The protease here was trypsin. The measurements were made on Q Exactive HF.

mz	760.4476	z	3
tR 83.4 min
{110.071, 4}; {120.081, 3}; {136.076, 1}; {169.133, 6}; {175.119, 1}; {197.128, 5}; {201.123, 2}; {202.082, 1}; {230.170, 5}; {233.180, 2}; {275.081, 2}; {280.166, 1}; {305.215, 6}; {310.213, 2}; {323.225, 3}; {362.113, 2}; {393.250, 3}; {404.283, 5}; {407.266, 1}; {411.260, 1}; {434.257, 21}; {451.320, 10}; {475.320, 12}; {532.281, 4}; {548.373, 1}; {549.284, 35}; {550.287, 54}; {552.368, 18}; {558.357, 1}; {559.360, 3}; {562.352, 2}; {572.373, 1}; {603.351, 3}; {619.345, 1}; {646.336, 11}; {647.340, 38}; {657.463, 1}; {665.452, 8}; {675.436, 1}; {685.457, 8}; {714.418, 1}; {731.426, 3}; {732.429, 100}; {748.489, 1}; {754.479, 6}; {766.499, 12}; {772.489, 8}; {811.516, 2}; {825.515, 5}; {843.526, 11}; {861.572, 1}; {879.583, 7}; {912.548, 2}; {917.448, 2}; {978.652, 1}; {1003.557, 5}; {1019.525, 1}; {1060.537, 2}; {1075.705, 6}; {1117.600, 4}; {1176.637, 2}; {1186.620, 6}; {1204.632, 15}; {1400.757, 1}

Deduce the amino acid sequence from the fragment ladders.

Precursor: m/z 760.4476; charge: 3+; neutral mass: 2278.321 Da.

The y series goes from the C-terminus, and its starting value is water plus a proton (19.018):
y1 451.320: +432.302 = K(+304.21)
y2 552.368: +101.048 = T
y3 665.452: +113.084 = L/I
y4 766.499: +101.047 = T
y5 879.583: +113.084 = L/I
y6 978.652: +99.069 = V
y7 1075.705: +97.053 = P
The last y ion falls 1203.62 short of MH+, which corresponds to an unread stretch

Reading the b ions from the N-terminus, with a proton (1.007) as the start:
b1 404.283: +403.276 = V with the terminal +304.21
b2 475.320: +71.037 = A
b3 572.373: +97.053 = P
b4 685.457: +113.084 = L/I
b5 772.489: +87.032 = S
b6 843.526: +71.037 = A
b7 1003.557: +160.031 = C(+57.02)
b8 1117.600: +114.043 = N
b9 1204.632: +87.032 = S
b11 1400.757: +196.125 = a mass that would fit P + V

matched_peptide = (+304.21)-VAPLSAC(+57.02)NSPVLTLTK(+304.21); calculated_mass = 2278.322 Da. Note that the steps do not separate L from I.

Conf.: confident
Matched peaks:
mz,ion
305.215,whole tag
310.213,internal PVL
362.113,internal C(+57.02)NS
404.283,b1+
411.260,internal PVLT
451.320,y1+
475.320,b2+
552.368,y2+
572.373,b3+
657.463,a4+
665.452,y3+
685.457,b4+
748.489,y4-H2O+
754.479,b5-H2O+
766.499,y4+
772.489,b5+
825.515,b6-H2O+
843.526,b6+
861.572,y5-H2O+
879.583,y5+
978.652,y6+
1003.557,b7+
1075.705,y7+
1117.600,b8+
1176.637,a9+
1186.620,b9-H2O+
1204.632,b9+
1400.757,b11+